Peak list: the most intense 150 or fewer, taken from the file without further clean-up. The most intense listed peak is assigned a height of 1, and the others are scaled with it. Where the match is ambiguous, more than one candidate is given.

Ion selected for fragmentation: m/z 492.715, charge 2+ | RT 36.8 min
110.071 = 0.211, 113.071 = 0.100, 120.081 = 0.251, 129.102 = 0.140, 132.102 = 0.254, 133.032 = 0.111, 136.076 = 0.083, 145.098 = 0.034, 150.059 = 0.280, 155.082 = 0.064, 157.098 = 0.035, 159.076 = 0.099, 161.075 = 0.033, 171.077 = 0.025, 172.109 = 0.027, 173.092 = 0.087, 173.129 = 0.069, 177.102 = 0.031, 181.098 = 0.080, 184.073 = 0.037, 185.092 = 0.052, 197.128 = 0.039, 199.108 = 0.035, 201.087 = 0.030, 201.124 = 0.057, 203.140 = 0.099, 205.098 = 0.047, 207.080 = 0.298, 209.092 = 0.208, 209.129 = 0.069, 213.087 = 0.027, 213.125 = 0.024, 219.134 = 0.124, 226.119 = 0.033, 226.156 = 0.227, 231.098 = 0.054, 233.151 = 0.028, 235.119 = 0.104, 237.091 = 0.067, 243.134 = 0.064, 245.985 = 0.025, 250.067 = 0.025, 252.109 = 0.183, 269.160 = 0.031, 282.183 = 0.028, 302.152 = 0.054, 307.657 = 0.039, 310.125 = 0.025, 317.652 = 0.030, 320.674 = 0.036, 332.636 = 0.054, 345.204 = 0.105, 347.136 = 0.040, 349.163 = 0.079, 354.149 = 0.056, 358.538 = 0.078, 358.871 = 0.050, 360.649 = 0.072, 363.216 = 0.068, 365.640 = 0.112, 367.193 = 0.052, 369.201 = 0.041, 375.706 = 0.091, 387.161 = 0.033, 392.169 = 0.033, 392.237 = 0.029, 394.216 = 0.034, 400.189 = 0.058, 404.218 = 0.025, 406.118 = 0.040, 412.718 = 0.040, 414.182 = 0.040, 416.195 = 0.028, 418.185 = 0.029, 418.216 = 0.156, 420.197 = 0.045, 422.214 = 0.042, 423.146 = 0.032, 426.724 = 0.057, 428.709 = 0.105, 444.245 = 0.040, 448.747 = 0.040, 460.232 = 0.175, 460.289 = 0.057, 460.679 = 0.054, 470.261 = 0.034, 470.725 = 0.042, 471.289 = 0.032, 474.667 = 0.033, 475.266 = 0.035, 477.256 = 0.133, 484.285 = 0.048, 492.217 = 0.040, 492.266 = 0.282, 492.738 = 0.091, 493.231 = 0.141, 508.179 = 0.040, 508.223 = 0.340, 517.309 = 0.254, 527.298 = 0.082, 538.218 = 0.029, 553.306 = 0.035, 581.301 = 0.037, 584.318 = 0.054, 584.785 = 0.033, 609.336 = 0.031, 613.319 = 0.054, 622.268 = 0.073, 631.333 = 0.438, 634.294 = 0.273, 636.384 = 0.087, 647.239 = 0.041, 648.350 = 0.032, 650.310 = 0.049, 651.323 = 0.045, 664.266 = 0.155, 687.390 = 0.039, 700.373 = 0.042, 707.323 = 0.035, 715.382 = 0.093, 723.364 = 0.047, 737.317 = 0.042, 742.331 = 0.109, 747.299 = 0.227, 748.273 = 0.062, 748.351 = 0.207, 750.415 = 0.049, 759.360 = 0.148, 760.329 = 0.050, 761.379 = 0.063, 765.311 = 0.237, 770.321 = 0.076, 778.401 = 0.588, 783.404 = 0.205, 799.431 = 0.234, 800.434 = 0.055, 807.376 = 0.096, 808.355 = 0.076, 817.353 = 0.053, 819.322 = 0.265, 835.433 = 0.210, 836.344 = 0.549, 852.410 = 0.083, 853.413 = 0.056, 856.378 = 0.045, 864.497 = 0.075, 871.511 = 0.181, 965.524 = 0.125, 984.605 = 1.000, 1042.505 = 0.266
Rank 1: [-17.0265]-QPRGPDNSM (prob. 0.90)
Chemical formula: C39H61N13O15S | Source protein: Cold shock domain-containing protein E1 (CSDE1, O75534) | Protein positions: 775-783 | Species: Homo sapiens | Neutral mass: 983.415 Da | Order taken from the database: Q1-P2, R3-G4, P5-D6
Matched peaks:
150.059 y1
634.294 b6
209.092 b2
181.098 a2
237.091 y2
817.353 b8-H2O
422.214 b4
317.652 b6(2+)
418.185 b8(2+)
Likely interfering peptide: KPHNPGFGM (2+, m/z 492.74): y2 207.080, b2 226.156, y3 354.149, b3 363.216, b4 477.256, y5 508.223, y6 622.268, b6 631.333, b7 778.401, y8 856.378

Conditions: Taxon: Homo sapiens. Sample conditions: material: primary tumor tissue (colon); clinical group: colorectal adenocarcinoma; extract: HLA class I peptides (W6/32 immunoprecipitation). Digestion: none; peptides measured without protease treatment. MS/MS acquired on Orbitrap Ascend.